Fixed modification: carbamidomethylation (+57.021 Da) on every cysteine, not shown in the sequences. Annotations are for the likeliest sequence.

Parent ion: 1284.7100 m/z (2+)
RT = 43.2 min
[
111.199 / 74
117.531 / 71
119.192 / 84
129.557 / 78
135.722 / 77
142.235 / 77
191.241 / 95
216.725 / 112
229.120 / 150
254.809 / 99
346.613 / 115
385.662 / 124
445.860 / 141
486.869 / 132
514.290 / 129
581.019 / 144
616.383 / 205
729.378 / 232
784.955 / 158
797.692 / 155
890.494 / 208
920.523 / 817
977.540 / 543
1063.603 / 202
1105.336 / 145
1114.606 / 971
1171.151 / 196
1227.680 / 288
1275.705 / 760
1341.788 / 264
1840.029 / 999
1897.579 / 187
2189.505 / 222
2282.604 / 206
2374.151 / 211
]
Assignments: 229.120 [b2]; 514.290 [b5]; 616.383 [y5]; 729.378 [b7]; 890.494 [y7]; 920.523 [y16++]; 977.540 [y8]; 1114.606 [y9]; 1227.680 [y10]; 1275.705 [precursor-H2O++]; 1840.029 [y16]
Likeliest peptide: VEITASQPTSTIILHSHHLQISR - 0.90
Formula: C112H186N34O35
Matched intensity: 61%
From protein: Endoplasmic reticulum aminopeptidase 1 (ERAP1, Q9NZ08)
Organism: Homo sapiens

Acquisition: Organism: Homo sapiens. Proteins were digested with trypsin. Peptide fragmentation: HCD.